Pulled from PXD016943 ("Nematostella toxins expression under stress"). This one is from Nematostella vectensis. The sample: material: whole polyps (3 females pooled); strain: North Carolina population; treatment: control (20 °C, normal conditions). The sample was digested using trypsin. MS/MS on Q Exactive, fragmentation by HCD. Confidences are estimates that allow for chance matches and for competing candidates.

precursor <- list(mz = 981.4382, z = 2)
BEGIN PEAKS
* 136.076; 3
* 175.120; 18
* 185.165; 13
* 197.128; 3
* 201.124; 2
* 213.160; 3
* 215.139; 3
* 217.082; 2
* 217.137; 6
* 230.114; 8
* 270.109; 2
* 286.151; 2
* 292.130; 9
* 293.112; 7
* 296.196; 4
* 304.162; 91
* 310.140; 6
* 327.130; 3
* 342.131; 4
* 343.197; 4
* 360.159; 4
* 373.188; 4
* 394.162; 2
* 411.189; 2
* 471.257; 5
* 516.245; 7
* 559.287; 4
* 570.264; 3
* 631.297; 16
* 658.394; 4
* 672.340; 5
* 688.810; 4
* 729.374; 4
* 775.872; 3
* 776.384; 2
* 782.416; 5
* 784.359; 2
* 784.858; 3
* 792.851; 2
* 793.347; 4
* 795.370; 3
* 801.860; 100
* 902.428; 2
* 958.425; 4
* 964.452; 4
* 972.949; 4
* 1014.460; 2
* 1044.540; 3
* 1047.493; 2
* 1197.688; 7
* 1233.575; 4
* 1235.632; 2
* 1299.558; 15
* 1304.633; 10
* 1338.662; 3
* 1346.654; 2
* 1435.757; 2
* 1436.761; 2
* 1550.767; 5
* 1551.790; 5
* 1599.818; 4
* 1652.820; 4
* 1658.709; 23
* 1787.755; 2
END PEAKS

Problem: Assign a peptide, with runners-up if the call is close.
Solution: MLDPEDMVETERPDER (0.99)

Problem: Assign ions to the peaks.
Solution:
mz,ion
175.120,y1
304.162,y2
516.245,y4
672.340,y5
902.428,y7
631.297,y10++
688.810,y11++
801.860,y13++
360.159,b3
1658.709,b14
1787.755,b15
286.151,y2-H2O
784.359,y6-NH3
1014.460,y8-NH3
792.851,y13-H2O++
793.347,y13-NH3++
217.137,a2
342.131,internal DPE

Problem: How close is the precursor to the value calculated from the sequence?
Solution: The m/z calculates to 981.4326, so the error is +5.7 ppm.

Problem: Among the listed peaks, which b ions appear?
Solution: b3, b14 and b15.

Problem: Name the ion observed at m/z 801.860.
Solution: The ion y13++ gives the peak at m/z 801.860; it corresponds to the last 13 residues (PEDMVETERPDER), charge 2+.